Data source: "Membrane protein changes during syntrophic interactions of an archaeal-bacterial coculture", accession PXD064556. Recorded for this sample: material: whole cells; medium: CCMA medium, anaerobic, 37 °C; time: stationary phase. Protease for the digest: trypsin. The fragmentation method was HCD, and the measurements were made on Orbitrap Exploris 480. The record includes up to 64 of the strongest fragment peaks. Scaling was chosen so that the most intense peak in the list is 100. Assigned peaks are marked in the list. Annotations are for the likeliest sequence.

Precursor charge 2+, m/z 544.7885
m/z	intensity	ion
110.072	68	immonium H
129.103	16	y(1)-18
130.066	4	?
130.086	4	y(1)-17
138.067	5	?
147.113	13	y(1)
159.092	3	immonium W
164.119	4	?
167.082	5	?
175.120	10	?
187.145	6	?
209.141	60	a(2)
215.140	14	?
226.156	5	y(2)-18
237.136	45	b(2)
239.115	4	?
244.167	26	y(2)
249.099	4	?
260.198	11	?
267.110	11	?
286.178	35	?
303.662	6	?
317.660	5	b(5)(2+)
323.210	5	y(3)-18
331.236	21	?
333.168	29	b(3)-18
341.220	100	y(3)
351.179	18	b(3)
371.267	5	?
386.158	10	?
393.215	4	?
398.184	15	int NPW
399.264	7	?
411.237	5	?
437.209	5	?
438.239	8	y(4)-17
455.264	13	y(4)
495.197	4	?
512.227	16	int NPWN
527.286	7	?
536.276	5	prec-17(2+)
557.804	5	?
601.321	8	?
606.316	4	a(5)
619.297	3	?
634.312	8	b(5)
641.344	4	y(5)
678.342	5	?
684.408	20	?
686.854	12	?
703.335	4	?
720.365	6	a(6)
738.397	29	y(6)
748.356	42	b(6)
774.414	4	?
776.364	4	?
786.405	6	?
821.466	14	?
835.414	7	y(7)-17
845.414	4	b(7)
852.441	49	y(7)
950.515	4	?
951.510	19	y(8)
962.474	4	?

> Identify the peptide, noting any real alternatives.
* HVNPWNPPK	very high

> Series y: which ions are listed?
y1, y2, y3, y4, y5, y6, y7 and y8.

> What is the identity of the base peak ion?
Peak m/z 341.220 -> y(3): the last 3 residues (PPK), charge 1+.

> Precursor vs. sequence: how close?
The m/z should be 544.7854 in theory, so the error is +5.6 ppm.